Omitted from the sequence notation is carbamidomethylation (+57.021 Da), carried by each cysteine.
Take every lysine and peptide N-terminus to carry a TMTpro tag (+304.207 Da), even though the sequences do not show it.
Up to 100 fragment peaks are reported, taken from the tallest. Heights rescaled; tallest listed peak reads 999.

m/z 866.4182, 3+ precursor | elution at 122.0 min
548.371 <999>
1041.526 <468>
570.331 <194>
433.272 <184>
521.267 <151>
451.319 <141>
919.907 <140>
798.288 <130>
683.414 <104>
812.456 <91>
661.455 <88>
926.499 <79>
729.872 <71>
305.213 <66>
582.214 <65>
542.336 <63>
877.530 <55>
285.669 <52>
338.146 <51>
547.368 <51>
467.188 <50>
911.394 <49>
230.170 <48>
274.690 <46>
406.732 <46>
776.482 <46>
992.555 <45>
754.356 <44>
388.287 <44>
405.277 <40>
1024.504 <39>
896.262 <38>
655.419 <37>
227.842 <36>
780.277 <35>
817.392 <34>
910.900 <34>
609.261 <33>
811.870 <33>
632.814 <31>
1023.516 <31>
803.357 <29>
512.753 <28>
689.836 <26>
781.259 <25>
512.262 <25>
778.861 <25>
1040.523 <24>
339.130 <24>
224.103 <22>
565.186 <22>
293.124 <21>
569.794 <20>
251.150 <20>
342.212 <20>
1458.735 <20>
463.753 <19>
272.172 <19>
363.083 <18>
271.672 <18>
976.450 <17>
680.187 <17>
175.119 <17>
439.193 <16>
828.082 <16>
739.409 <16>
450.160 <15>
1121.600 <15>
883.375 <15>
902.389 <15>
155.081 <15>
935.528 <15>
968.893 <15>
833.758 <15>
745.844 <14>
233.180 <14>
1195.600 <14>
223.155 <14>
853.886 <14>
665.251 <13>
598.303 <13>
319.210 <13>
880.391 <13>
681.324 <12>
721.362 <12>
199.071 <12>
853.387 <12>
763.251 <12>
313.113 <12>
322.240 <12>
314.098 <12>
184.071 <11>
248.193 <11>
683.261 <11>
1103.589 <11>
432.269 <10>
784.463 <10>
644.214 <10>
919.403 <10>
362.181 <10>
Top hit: QHLENDPGS[+79.9663]NEDTDIPK - secure, 99%
Bond coverage: 15 of 16; Neutral mass: 2596.233 Da; Order not shown by the fragments: S9-N10
Assigned peaks: y1 451.319 | y2 548.371 | y2(2+) 274.690 | y3 661.455 | y4 776.482 | y5 877.530 | y6 992.555 | y7 1121.600 | y11(2+) 778.861 | b1 433.272 | b2 570.331 | b2(2+) 285.669 | b3 683.414 | b3(2+) 342.212 | b4 812.456 | b4(2+) 406.732 | b5 926.499 | b5(2+) 463.753 | b6 1041.526 | b6(2+) 521.267 | b7(2+) 569.794 | b8 1195.600 | b8(2+) 598.303 | b14(2+) 968.893 | y7-H2O 1103.589 | y11-H3PO4 1458.735 | y11-H3PO4(2+) 729.872 | b6-H2O 1023.516 | b6-NH3 1024.504 | b6-H2O(2+) 512.262 | b6-NH3(2+) 512.753 | b9-H3PO4(2+) 632.814 | b10-H3PO4(2+) 689.836 | b11-H3PO4(2+) 754.356 | b12-H3PO4(2+) 811.870 | b14-H3PO4(2+) 919.907 | b15-H3PO4(2+) 976.450 | a1 405.277 | a2 542.336 | a3 655.419 | a4 784.463 | parent-H3PO4(3+) 833.758 | internal PG 155.081 | internal HL-CO 223.155 | internal HL 251.150 | internal PGS[+79.9663]NED 680.187 | cleaved tag 305.213

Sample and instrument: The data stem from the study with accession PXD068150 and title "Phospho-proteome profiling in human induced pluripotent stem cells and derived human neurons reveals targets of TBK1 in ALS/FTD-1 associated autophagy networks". The sample analysed here came from Homo sapiens. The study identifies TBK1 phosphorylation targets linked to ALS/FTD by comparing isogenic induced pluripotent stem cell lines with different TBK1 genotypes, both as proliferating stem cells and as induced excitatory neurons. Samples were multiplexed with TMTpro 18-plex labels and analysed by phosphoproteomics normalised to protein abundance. The sample: method: TMTpro 18-plex, Orbitrap HCD MS2. Cleavage enzyme: trypsin. Fragmentation type: HCD.